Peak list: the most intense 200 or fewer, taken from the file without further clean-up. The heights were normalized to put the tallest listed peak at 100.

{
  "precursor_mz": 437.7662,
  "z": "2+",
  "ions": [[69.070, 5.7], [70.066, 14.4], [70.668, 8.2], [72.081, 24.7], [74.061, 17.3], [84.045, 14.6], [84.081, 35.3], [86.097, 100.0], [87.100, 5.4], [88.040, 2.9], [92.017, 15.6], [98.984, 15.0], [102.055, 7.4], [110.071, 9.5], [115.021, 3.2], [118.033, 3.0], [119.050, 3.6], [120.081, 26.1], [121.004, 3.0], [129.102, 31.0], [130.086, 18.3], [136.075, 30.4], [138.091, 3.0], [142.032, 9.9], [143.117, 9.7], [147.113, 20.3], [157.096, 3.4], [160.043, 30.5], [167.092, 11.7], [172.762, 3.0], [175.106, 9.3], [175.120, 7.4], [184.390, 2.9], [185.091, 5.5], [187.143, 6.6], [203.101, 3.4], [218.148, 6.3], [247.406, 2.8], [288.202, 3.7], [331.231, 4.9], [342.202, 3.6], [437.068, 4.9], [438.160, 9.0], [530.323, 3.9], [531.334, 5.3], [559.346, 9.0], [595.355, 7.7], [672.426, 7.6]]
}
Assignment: TTLDLIAK (high)
Modified residues: none; Chemical formula: C39H71N9O13; Theoretical neutral mass: 873.5171 Da; Precursor mass error: +0.8 ppm; Explained intensity: 47%; Source protein: Alkyl hydroperoxide reductase/ Thiol specific antioxidant/ Mal allergen (Fjoh_2010, A5FIC7); Protein positions: 205-212; Neutral mass: 873.518 Da; Residues whose order the peaks leave open: D4-L5
Explained peaks: 147.113 -> y1, 218.148 -> y2, 331.231 -> y3, 559.346 -> y5, 672.426 -> y6, 203.101 -> b2, 129.102 -> y1-H2O, 130.086 -> y1-NH3, 185.091 -> b2-H2O, 74.061 -> a1, 175.106 -> a2, 342.202 -> internal-LDL, 84.081 -> Imm-K-NH3, 86.097 -> Imm-L/I, 88.040 -> Imm-D, 87.100 -> Imm-L/I isotope

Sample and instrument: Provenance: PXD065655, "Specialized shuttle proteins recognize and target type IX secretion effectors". Sample from Flavobacterium johnsoniae. Experimental condition: strain: CJ1827 (streptomycin-resistant derivative of ATCC 17061); material: cell lysate; medium: Casitone Yeast Extract (CYE); extract: anti-GFP co-immunoprecipitation after DSSO cross-linking. enzyme=trypsin. Instrument for these spectra: Q Exactive Plus. Fragment m/z values are singly charged equivalents where a charge could be assigned, and as recorded otherwise.